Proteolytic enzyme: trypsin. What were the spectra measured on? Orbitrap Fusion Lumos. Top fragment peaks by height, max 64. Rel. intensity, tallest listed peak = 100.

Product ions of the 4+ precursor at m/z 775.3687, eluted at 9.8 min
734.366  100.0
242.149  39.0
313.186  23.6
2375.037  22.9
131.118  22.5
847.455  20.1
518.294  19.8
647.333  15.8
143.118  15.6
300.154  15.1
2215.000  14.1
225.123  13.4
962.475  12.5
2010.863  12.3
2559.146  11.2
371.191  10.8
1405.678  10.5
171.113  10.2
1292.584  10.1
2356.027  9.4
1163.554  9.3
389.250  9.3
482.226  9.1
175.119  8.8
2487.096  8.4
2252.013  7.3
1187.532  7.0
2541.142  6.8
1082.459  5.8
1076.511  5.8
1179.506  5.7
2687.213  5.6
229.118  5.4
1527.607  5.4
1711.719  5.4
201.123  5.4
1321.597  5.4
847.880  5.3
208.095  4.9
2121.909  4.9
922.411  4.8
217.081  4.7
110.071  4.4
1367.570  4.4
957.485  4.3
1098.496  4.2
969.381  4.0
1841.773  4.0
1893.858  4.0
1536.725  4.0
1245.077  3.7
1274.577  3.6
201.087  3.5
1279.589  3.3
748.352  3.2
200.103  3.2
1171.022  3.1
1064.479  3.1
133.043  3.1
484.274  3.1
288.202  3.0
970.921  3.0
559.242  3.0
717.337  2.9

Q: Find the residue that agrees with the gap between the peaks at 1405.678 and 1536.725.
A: Taking the difference yields 131.047, in agreement with methionine (M), residue mass 131.040.

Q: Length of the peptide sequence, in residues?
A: Length: 27 residues.

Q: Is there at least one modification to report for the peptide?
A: Yes, it has carbamidomethylation on C8.

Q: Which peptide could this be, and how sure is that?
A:
1. LQAVEALC[Carbamidomethyl]SSQHTHMIESNDISEETIR | high

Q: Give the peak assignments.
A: 175.119 -> y1; 288.202 -> y2; 389.250 -> y3; 518.294 -> y4; 647.333 -> y5; 734.366 -> y6; 847.455 -> y7; 962.475 -> y8; 1076.511 -> y9; 1163.554 -> y10; 1292.584 -> y11; 1405.678 -> y12; 1536.725 -> y13; 1187.532 -> y20++; 2487.096 -> y21; 1279.589 -> y22++; 2687.213 -> y23; 242.149 -> b2; 313.186 -> b3; 2252.013 -> b20; 717.337 -> y6-NH3; 1274.577 -> y11-H2O; 1893.858 -> y16-H2O; 1098.496 -> y19-H2O++; 2356.027 -> y20-H2O; 2541.142 -> y22-NH3; 225.123 -> b2-NH3; 143.118 -> AV-CO internal; 171.113 -> AV internal; 200.103 -> QA internal; 201.087 -> EA internal; 201.123 -> IS internal; 217.081 -> ES internal; 229.118 -> VE internal; 300.154 -> AVE internal; 371.191 -> AVEA internal; 110.071 -> immonium H; 133.043 -> immonium C(cam)

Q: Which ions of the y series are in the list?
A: y1, y2, y3, y4, y5, y6, y7, y8, y9, y10, y11, y12, y13, y20, y21, y22 and y23.

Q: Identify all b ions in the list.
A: b2, b3 and b20.

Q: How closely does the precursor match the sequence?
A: Theoretical m/z 775.3684; mass error +0.4 ppm.